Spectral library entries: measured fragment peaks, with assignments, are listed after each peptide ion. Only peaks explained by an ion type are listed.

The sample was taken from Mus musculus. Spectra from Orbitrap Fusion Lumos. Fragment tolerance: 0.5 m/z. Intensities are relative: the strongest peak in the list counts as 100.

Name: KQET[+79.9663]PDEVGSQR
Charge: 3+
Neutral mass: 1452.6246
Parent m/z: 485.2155
#Peak m/z	rel_int [%]	Ion
129.1	34	b2++
175.1	52	y1
235.1	23	b4-H3PO4++
341.2	15	b6-H3PO4++
386.1	25	b3
390.1	20	y3 or b6++
447.3	100	y4
448.2	33	y4 isotope
469.3	34	b4-H3PO4
546.4	27	y5
810.3	19	b7-H3PO4
Certainty: near certain

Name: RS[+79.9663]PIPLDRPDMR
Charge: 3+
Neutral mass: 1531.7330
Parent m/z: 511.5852
#Peak m/z	rel_int [%]	Ion
129.1	5	a1
157.1	6	y1-H2O
175.1	19	y1
226.2	10	b2-H3PO4
289.2	5	y2-NH3
306.2	97	y2
324.1	18	b2
337.9	21	y5++
436.3	11	b4-H3PO4
459.1	7	b8-H3PO4++
479.2	100	precursor-H3PO4+++
500.4	16	y8++
518.2	11	y4
534.2	8	b4
557.0	10	y9++ or b9++
565.6	55	b10-H3PO4++
605.3	11	y10++ or b10-H2O++
614.4	10	b10++ or b5-NH3
982.5	6	y8-NH3
Certainty: near certain

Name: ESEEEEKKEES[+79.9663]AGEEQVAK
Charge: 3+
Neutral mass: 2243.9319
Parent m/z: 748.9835
#Peak m/z	rel_int [%]	Ion
129.1	100	y1-H2O
147.1	61	y1
189.1	53	a2
217.1	34	b2
218.1	74	y2
317.2	30	y3
700.3	29	y18-H2O+++ or b18+++
703.3	28	y6
716.6	35	precursor-H3PO4+++
760.5	84	y7
837.1	30	y15-H3PO4++
Certainty: very likely